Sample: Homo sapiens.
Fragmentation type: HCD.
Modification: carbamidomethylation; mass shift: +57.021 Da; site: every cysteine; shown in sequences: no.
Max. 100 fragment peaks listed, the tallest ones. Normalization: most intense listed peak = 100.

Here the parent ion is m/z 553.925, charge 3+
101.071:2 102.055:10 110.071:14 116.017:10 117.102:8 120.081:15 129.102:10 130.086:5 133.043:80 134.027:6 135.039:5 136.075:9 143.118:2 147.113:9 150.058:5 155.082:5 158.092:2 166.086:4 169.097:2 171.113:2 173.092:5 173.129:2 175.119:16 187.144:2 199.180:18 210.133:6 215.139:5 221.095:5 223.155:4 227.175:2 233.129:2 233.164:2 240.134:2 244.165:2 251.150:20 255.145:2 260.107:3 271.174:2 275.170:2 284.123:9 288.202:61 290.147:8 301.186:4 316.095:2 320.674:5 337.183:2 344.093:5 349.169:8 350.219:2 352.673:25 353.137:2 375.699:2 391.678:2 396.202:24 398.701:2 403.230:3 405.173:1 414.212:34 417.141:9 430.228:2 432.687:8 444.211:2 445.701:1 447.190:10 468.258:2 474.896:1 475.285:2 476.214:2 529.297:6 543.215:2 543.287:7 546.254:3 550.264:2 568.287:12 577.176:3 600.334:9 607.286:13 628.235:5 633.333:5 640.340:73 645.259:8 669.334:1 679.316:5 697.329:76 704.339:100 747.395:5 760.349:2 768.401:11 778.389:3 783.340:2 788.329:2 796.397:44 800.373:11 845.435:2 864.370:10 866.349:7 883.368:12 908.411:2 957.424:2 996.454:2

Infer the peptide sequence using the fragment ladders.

With a charge of 3+, the precursor at m/z 553.925 amounts to 1658.753 Da as a neutral molecule.

Starting from water plus a proton (19.018), the y series reads from the C-terminus:
y1 175.119: +156.101 = R
y2 288.202: +113.083 = L/I
y3 403.230: +115.028 = D
y4 550.264: +147.034 = M(+15.99)
y5 607.286: +57.022 = G
y6 704.339: +97.053 = P
y7 864.370: +160.031 = C(+57.02)
Delta (MH+ - last y): 795.39 = a gap that this step does not resolve

b series (read from the N-terminus; start 1.007, a proton):
b2 251.150: +250.143 = possibly H + L/I
b3 414.212: +163.062 = Y
b5 568.287: +154.075 = possibly G + P
b6 697.329: +129.042 = E
b7 796.397: +99.068 = V

Putting the steps together: {250.143}Y{154.075}EVCPGM[Oxidation]DLR. This is not a full sequence. Leu and Ile weigh the same, so both are written L.

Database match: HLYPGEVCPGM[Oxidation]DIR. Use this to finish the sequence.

250.143 = HL (calculated 250.143)
154.075 = PG (calculated 154.074)
Calculated mass 1658.754 Da; observed 1658.753 Da.

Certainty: 0.99
Ion assignments: 175.119: y1, 288.202: y2, 403.230: y3, 550.264: y4, 607.286: y5, 704.339: y6, 352.673: y6 2+, 864.370: y7, 432.687: y7 2+, 251.150: b2, 414.212: b3, 568.287: b5, 697.329: b6, 349.169: b6 2+, 796.397: b7, 398.701: b7 2+, 158.092: y1-NH3, 271.174: y2-NH3, 543.287: y5-CH4SO, 640.340: y6-CH4SO, 320.674: y6-CH4SO 2+, 800.373: y7-CH4SO, 396.202: b3-H2O, 679.316: b6-H2O, 778.389: b7-H2O, 223.155: a2, 669.334: a6, 768.401: a7, 155.082: int PG, 260.107: int VC, 284.123: int PGE, 417.141: int PGM[Oxidation]D, 447.190: int YPGE, 102.055: imm. E, 110.071: imm. H, 133.043: imm. C(cam), 136.075: imm. Y